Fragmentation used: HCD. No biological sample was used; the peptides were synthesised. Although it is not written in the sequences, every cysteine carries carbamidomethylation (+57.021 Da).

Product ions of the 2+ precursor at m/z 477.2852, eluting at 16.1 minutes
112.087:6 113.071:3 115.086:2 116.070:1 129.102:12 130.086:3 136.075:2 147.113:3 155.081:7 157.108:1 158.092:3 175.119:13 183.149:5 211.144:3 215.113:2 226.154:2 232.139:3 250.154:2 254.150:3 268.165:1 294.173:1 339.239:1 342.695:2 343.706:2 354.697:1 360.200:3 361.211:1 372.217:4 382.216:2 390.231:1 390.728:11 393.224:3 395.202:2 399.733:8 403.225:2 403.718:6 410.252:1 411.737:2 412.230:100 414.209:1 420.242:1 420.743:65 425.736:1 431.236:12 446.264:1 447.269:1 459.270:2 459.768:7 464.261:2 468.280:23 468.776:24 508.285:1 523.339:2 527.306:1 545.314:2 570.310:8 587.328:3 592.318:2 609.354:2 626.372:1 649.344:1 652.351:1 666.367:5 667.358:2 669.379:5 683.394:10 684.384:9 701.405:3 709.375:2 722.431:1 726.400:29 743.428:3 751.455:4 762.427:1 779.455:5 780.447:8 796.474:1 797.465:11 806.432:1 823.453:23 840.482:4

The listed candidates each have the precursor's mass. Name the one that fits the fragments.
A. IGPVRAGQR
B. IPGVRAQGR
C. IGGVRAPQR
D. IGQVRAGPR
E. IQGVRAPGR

B, sequence IPGVRAQGR.

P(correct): 0.99
Assignments:
- 112.087: imm(R-NH3)
- 155.081: internal PG
- 157.108: y1-H2O
- 158.092: y1-NH3
- 175.119: y1
- 183.149: a2
- 211.144: b2
- 215.113: y2-NH3
- 232.139: y2
- 250.154: b3-H2O
- 254.150: internal PGV
- 268.165: b3
- 294.173: y5 2+
- 343.706: y6 2+
- 360.200: y3
- 372.217: y7 2+
- 390.231: b8 2+
- 410.252: internal PGVR
- 412.230: y8-NH3 2+
- 414.209: y4-NH3
- 420.743: y8 2+
- 431.236: y4
- 468.280: parent-H2O 2+
- 468.776: parent-NH3 2+
- 523.339: b5
- 570.310: y5-NH3
- 669.379: y6-NH3
- 722.431: b7
- 726.400: y7-NH3
- 743.428: y7
- 751.455: a8
- 762.427: b8-NH3
- 779.455: b8
- 823.453: y8-NH3
- 840.482: y8